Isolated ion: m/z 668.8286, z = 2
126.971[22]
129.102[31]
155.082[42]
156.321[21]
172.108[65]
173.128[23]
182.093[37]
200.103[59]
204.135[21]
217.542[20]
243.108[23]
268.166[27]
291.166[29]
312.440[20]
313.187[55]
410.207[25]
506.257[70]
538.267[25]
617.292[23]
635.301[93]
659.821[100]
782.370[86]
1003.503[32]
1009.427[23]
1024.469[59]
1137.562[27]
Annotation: none made
Proposed peptides: unidentified

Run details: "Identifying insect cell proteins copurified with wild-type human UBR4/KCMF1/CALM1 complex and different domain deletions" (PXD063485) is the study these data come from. Organism of origin: Trichoplusia ni. Sample conditions: strain: High Five cells; material: purified recombinant human UBR4/KCMF1/CALM1 complex with copurified insect proteins; extract: HisTrap affinity and size-exclusion purification. The proteins were cleaved with trypsin. Tandem mass spectra were obtained on Orbitrap Exploris 480 by means of HCD fragmentation.